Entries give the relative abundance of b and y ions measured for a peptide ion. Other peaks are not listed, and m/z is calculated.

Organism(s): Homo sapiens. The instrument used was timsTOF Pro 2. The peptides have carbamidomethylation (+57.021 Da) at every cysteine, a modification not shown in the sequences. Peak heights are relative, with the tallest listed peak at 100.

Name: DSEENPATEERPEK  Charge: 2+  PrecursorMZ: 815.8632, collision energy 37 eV
332.109 56 b3
373.208 100 y3
461.151 65 b4
529.309 37 y4
575.194 68 b5
658.352 42 y5
787.394 48 y6
888.442 41 y7
959.479 54 y8
1056.532 36 y9
1102.417 26 b10
1170.575 20 y10
1299.618 62 y11

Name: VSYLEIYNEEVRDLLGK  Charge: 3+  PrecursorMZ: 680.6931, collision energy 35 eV
317.218 42 y3
350.171 15 b3
430.302 16 y4
545.329 20 y5
586.817 100 y10++
592.298 38 b5
668.349 47 y11++
701.430 53 y6
724.891 63 y12++
789.412 51 y13++
800.499 59 y7
845.954 34 y14++
927.486 44 y15++
929.541 26 y8
971.002 57 y16++
1058.584 42 y9
1172.627 59 y10
1335.690 17 y11
1448.774 31 y12
1577.817 61 y13

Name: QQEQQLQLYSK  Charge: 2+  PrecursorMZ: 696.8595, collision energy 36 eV
257.124 54 b2
397.208 100 y3
510.292 38 y4
638.351 55 y5
751.435 27 y6
879.493 45 y7
1007.552 57 y8
1136.595 8 y9
1159.574 24 b9

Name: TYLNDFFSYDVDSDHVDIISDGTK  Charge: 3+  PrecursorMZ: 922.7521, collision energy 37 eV
265.118 78 b2
305.182 77 y3
378.202 64 b3
492.245 37 b4
542.785 47 y10++
607.272 64 b5
750.862 100 y14++
754.341 67 b6
889.908 9 y16++
901.409 39 b7
933.424 38 y17++
1006.958 96 y18++
1080.492 53 y19++
1138.005 86 y20++
1174.024 73 b20++
1195.027 29 y21++
1251.569 32 y22++
1401.649 49 y13

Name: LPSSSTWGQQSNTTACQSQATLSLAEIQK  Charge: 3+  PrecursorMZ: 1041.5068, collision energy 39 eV
388.255 54 y3
517.298 40 y4
588.335 75 y5
644.859 69 y12++
701.419 20 y6
759.367 70 b7
788.451 81 y7
788.904 42 y14++
816.389 43 b8
824.422 75 y15++
874.946 100 y16++
901.535 100 y8
944.447 53 b9
1002.583 72 y9
1072.506 60 b10
1073.620 22 y10
1090.037 82 y20++
1159.538 42 b11
1182.577 60 y22++
1273.581 26 b12

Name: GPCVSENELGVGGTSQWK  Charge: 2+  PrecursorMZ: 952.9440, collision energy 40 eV
315.112 85 b3
414.181 13 b4
461.251 100 y3
501.213 76 b5
630.255 14 b6
763.373 97 y7
862.442 89 y8
919.463 69 y9
986.425 48 b9
1032.547 37 y10
1043.446 34 b10
1404.675 45 y13

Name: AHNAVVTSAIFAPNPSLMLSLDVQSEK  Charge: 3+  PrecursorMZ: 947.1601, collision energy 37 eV
363.187 45 y3
426.222 65 b9++
482.764 20 b10++
491.246 53 y4
493.252 7 b5
556.298 65 b11++
590.314 15 y5
591.817 57 b12++
592.320 58 b6
675.353 44 y12++
705.341 57 y6
723.879 53 y13++
745.891 52 b15++
780.400 51 b8
818.425 46 y7
829.427 62 y15++
851.437 51 b9
864.945 100 y16++
905.457 41 y8
911.469 63 b18++
964.521 60 b10
968.011 48 b19++
1011.527 40 b20++
1018.542 19 y9
1125.583 38 b22++
1149.582 49 y10
1182.627 49 b12
1239.146 79 b24++
1262.666 7 y11
1393.722 7 b14
1446.751 43 y13
1560.794 17 y14

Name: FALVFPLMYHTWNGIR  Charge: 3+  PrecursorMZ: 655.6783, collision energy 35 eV
219.113 51 b2
332.197 39 b3
345.224 61 y3
459.267 56 y4
645.347 35 y5
645.824 23 y10++
694.351 75 y11++
746.394 50 y6
767.885 100 y12++
788.471 8 b7
817.419 70 y13++
883.453 47 y7
1046.517 40 y8
1177.557 8 y9
1290.641 62 y10
1387.694 34 y11
1534.762 51 y12

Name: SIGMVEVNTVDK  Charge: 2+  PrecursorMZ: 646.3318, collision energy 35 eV
389.185 98 b4
488.254 100 b5
576.299 82 y5
804.410 86 y7
903.478 95 y8
1034.519 39 y9
1091.540 45 y10

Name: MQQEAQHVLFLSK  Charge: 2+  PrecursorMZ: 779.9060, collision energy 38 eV
494.297 51 y4
517.208 69 b4
607.381 69 y5
706.450 41 y6
843.509 29 y7
1171.647 100 y10
1325.667 26 b11